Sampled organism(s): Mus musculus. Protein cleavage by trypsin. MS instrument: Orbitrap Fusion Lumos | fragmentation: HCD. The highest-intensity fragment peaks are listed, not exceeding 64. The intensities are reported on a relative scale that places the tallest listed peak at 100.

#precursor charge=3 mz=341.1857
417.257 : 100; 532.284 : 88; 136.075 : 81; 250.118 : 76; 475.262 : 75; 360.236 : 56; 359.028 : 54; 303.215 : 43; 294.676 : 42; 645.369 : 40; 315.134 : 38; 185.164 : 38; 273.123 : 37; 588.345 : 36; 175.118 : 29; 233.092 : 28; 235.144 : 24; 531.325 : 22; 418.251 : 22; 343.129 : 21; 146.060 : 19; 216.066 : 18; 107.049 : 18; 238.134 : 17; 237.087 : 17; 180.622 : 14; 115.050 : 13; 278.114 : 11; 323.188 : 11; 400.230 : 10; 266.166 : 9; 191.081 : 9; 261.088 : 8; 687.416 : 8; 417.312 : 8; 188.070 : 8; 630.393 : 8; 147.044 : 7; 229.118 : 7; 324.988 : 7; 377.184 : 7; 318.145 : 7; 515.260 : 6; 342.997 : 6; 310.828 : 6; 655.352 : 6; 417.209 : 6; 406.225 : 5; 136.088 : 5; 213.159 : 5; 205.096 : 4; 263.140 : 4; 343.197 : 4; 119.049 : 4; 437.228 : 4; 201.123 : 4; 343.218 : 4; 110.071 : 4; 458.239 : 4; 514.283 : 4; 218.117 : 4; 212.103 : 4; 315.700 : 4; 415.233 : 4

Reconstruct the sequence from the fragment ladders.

The precursor's neutral mass is 1020.535 Da, given m/z 341.1857 and charge 3+.

From a start of water plus a proton (19.018), the y ions read from the C-terminal end:
y1 175.118: +156.100 = R
y? 417.257: +242.139 = a gap that could be E + L/I, or K + N
y? 532.284: +115.027 = D
y? 645.369: +113.085 = L/I
The gap from the last y ion to the whole peptide (MH+) is 376.17, which corresponds to a stretch of undetermined residues

For the b series, read from the N-terminus and start from a proton (1.007):
b2 278.114: +277.107 = a gap that could be N + Y
b3 377.184: +99.070 = V

Partial sequence: (277.107 Da)VLD(242.139 Da)R. Leu and Ile weigh the same, so both are written L.

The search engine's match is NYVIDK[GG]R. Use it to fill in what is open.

NY accounts for the 277.107 gap (calc. 277.106).
K[GG] accounts for the 242.139 gap (calc. 242.138).
The peptide's calculated mass is 1020.535 Da.

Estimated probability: 99%
Matched peaks: 136.075 is immonium Y | 175.118 is y1 | 250.118 is a2 | 261.088 is b2-NH3 | 278.114 is b2 | 323.188 is y4^2 | 377.184 is b3 | 400.230 is y2-NH3 | 417.257 is y2 | 515.260 is y3-NH3 | 532.284 is y3 | 645.369 is y4